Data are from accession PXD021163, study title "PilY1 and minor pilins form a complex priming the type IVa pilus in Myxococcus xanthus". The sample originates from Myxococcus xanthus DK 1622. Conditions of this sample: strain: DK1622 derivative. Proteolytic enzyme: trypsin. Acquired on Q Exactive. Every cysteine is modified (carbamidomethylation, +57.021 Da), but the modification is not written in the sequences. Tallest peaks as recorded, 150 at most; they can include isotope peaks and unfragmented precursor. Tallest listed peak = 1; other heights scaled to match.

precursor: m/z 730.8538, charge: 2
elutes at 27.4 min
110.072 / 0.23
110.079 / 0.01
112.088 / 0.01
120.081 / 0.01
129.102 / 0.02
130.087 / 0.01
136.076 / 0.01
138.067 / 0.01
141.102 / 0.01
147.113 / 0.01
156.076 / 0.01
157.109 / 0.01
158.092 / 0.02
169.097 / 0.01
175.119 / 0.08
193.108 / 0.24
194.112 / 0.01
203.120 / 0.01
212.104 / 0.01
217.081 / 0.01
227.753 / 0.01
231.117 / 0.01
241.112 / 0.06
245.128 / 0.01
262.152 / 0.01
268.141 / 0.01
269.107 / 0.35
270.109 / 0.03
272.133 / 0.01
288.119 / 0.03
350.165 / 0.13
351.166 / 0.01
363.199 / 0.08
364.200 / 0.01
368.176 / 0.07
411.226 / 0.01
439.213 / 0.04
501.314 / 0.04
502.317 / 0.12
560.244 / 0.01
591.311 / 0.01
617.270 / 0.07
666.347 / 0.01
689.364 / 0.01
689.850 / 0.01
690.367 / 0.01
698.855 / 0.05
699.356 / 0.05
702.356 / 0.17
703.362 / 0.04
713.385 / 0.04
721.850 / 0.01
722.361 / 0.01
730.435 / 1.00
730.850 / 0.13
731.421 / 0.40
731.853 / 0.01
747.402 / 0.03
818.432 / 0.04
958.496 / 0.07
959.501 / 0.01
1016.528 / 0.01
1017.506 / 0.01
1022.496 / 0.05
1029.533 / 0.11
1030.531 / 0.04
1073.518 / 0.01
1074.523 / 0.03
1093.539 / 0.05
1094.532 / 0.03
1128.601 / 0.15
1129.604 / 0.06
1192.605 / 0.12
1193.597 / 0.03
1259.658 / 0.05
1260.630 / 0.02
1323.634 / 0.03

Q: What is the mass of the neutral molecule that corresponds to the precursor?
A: M = (m/z − 1.00728) × 2 = 1459.693 Da.

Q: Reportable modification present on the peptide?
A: Yes, this peptide carries oxidation on M6.

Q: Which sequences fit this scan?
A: HMVAGM(ox)AGVLDTSR
Certainty: high

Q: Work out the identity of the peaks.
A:
immonium H 110.07
immonium R-NH3 112.09
y1-H2O+ 157.11
y1-NH3+ 158.09
y1+ 175.12
internal-MV-CO 203.12
internal-DT 217.08
internal-MV 231.12
a2+ 241.11
y2-NH3+ 245.13
y2+ 262.15
b2+ 269.11
b2+ isotope 270.11
b3-H2O+ 350.17
b3-H2O+ isotope 351.17
y3+ 363.20
y3+ isotope 364.20
b3+ 368.18
b4+ 439.21
y5+ 591.31
precursor-CH4SO++ 698.86
precursor-CH4SO++ isotope 699.36
precursor-H2O++ 721.85
precursor++ 730.85
y7+ 747.40
y8+ 818.43
y10-CH4SO+ 958.50
y10-CH4SO+ isotope 959.50
y10+ 1022.50
y11-CH4SO+ 1029.53
y11-CH4SO+ isotope 1030.53
y11+ 1093.54
y12-CH4SO+ 1128.60
y12-CH4SO+ isotope 1129.60
y12+ 1192.61
y13+ 1323.63

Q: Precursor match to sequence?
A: The calculated m/z is 730.8529, so the error is +1.3 ppm.

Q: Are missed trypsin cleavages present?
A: None were missed.

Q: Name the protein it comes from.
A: Malate dehydrogenase (mdh, Q6ZZC6), residues 144 to 157.